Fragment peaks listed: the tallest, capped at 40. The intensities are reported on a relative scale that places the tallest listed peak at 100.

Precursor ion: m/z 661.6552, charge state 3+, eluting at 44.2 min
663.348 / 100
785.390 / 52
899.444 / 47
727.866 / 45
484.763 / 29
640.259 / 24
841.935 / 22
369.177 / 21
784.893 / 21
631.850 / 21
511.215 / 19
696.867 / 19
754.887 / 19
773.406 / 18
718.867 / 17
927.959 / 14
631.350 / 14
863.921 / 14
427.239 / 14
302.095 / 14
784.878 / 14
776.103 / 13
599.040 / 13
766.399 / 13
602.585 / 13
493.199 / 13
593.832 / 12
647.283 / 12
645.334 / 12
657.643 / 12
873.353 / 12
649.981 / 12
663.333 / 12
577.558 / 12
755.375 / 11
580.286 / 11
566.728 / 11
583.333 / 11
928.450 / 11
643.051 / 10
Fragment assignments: [(302.095, "b3"), (484.763, "y8 2+"), (511.215, "b5-H2O"), (631.350, "y11-CH4SO 2+"), (631.850, "y11-CH4SO 2+ isotope"), (640.259, "b6-H2O"), (663.348, "y11 2+"), (718.867, "y12-H2O 2+"), (727.866, "y12 2+"), (784.893, "y13 2+")]
Putative IDs:
1. EGDLNEPM[Oxidation]LVEHDLSIR - 90%
Mods: oxidation on M8 | Formula: C83H135N23O31S | Monoisotopic mass: 1981.9415 Da | Intensity explained: 39% | Bonds covered: 5 of 16 | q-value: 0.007 | Observed mass: 1981.944 Da

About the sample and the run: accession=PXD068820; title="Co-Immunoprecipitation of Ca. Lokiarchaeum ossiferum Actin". The sample comes from Candidatus Lokiarchaeum ossiferum. The sample: material: formaldehyde-crosslinked cell lysate; treatment: IgG beads (control); extract: immunoprecipitation, on-bead digest. The sample was digested using trypsin. The instrument in this experiment was timsTOF HT.